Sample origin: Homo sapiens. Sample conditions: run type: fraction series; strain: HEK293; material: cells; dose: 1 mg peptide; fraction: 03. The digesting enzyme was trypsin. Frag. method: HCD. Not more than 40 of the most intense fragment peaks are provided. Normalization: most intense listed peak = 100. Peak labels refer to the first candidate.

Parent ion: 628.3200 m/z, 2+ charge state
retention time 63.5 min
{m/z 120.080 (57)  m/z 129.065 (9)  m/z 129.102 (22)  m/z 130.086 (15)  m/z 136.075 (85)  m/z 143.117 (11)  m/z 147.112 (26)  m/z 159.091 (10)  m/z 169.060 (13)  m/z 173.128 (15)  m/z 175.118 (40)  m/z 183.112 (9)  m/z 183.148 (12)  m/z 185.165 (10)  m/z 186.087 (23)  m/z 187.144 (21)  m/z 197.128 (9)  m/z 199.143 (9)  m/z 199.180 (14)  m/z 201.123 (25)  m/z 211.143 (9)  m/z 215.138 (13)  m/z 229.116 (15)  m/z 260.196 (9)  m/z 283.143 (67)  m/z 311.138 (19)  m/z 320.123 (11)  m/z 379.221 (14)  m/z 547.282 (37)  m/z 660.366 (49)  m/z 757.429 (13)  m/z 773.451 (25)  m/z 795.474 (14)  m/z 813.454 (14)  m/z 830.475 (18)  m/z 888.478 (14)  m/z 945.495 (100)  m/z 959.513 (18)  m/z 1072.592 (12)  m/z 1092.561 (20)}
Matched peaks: {"175.12": "y1", "547.28": "y5", "660.37": "y6", "773.45": "y7", "888.48": "y8", "945.50": "y9", "1092.56": "y10", "311.14": "b2", "283.14": "a2", "173.13": "int(IS-CO)", "183.11": "int(IS-H2O)", "201.12": "int(IS)", "229.12": "int(DI)", "320.12": "int(FGD)", "120.08": "imm. F", "136.08": "imm. Y"}
Possible identities:
1. YFGDIISVGQ(deam)R, 90%
Molecular formula: C57H86N14O18; Calculated monoisotopic mass: 1254.6245 Da; Error: +0.8 ppm; Species: Homo sapiens; Neutral mass: 1254.625 Da; Order not fixed by the main ion series: S7-Q10